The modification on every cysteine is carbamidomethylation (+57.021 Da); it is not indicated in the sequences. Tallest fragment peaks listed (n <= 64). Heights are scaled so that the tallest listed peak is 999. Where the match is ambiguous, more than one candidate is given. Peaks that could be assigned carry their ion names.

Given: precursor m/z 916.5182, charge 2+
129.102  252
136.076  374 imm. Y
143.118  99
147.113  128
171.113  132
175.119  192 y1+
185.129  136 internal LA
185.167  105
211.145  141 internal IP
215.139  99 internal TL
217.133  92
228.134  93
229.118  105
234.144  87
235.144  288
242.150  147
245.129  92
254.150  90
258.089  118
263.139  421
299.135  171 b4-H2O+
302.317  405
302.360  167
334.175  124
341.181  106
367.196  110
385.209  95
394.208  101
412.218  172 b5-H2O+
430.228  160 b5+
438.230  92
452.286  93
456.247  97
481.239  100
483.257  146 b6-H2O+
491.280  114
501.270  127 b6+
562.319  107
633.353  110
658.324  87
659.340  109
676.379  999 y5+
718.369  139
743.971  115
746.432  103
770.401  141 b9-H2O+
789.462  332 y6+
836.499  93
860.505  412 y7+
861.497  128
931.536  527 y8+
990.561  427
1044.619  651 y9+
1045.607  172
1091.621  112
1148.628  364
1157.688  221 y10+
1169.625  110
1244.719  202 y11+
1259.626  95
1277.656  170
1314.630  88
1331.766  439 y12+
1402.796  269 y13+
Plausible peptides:
* ASGTLASSILAAIPQYLR - 99%
Modifications: none | Precursor error: +0.8 ppm | Explained intensity: 48% | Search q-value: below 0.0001

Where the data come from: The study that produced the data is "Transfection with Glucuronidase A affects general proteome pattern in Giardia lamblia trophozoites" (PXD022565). Biological source: Giardia duodenalis assemblage B. Sample details: strain: WBC6; material: trophozoites; genotype: wild type (untransfected); medium: modified TYI-S-33. Digest: trypsin. Data were collected with HCD fragmentation on Q Exactive HF.